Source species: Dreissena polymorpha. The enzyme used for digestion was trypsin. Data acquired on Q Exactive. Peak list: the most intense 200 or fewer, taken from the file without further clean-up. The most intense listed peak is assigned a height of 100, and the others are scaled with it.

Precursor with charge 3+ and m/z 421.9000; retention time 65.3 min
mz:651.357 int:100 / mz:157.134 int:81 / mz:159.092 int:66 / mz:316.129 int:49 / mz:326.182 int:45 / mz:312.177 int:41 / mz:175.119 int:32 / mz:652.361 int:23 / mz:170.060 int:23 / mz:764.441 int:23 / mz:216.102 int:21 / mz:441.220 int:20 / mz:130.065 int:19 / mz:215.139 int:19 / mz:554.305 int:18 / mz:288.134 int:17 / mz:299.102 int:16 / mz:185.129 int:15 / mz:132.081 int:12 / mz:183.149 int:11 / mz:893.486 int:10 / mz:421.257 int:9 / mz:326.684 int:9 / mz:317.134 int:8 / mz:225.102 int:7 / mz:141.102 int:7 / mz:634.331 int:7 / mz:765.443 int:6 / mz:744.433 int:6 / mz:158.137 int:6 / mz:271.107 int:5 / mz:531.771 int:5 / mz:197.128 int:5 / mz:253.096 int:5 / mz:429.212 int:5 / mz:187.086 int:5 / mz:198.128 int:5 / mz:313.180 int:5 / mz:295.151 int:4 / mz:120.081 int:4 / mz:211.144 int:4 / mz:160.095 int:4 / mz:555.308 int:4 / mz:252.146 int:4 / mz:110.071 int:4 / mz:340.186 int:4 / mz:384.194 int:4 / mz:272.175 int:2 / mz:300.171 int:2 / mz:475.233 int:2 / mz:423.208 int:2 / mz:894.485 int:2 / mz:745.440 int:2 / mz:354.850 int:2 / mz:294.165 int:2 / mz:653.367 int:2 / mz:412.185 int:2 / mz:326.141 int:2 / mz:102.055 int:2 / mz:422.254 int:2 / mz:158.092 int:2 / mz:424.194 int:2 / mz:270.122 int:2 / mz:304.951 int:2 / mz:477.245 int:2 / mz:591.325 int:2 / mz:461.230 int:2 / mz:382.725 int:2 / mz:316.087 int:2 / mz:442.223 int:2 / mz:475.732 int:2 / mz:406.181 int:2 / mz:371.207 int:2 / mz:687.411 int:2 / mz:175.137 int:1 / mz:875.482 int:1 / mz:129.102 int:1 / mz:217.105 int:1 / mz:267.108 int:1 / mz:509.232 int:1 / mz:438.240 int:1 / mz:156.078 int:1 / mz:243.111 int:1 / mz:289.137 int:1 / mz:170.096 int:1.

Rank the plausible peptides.
ALWEIPLEHR
Reliability: confident, 99%
Runners-up: nothing close

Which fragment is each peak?
102.055 imm(E) | 110.071 imm(H) | 157.134 a2 | 158.092 y1-NH3 | 158.137 a2 iso1 | 159.092 imm(W) | 160.095 imm(W) iso1 | 175.119 y1 | 183.149 int(IP-CO) | 185.129 b2 | 211.144 int(IP) | 267.108 int(EH) | 272.175 int(LW-CO) | 288.134 int(WE-CO) | 289.137 int(WE-CO) iso1 | 294.165 y2-H2O | 295.151 y2-NH3 | 300.171 int(LW) | 312.177 y2 | 313.180 y2 iso1 | 316.129 int(WE) | 317.134 int(WE) iso1 | 326.182 y5++ | 326.684 y5++ iso1 | 340.186 int(EIP) | 371.207 b3 | 382.725 y6++ | 423.208 y3-H2O | 424.194 y3-NH3 | 429.212 int(LWE) | 438.240 y7-H2O++ | 441.220 y3 | 442.223 y3 iso1 | 477.245 int(PLEH) | 531.771 y8-NH3++ | 554.305 y4 | 555.308 y4 iso1 | 634.331 y5-NH3 | 651.357 y5 | 652.361 y5 iso1 | 653.367 y5 iso2 | 764.441 y6 | 765.443 y6 iso1 | 875.482 y7-H2O | 893.486 y7 | 894.485 y7 iso1

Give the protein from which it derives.
Complex I-49kD (DPMN_058193, A0A9D4C1B5), residues 63 to 72.

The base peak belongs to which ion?
That's y5 at m/z 651.357, in other words the last 5 residues (PLEHR), charge 1+.